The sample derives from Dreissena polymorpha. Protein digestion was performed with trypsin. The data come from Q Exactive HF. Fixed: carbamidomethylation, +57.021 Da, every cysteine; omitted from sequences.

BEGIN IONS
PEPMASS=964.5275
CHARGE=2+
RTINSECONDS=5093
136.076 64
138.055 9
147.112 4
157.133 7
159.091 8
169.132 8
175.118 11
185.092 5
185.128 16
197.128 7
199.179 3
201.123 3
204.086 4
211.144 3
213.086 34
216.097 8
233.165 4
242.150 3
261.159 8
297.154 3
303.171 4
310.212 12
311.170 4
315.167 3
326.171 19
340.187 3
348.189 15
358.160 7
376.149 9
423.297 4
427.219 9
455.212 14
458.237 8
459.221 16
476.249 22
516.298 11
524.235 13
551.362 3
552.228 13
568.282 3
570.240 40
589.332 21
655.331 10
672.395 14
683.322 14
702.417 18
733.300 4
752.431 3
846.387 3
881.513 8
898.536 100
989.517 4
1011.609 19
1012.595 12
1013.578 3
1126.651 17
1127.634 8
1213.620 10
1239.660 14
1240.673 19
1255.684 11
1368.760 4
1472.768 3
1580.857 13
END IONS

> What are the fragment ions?
147.11  y1 +K
476.25  y4 +QNS
589.33  y5 +I
702.42  y6 +L
898.54  y8 +PV
1011.61  y9 +I
1126.65  y10 +D
1255.68  y11 +E
1368.76  y12 +L
185.13  b2 +LA
348.19  b3 +Y
1580.86  b14
458.24  y4-H2O
459.22  y4-NH3
881.51  y8-NH3
157.13  a2
169.13  internal-PV-CO
185.09  internal-PD-CO
197.13  internal-PV
211.14  internal-IP
213.09  internal-PD
242.15  internal-IQ
310.21  internal-IPV
326.17  internal-PDL
358.16  internal-DLE
376.15  internal-YPD
423.30  internal-IPVL
455.21  internal-PDLE
570.24  internal-PDLED
683.32  internal-PDLEDI
136.08  imm. Y

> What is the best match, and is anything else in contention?
LAYPDLEDIPVLIQNSK
Match confidence: 99%
Other candidates: none close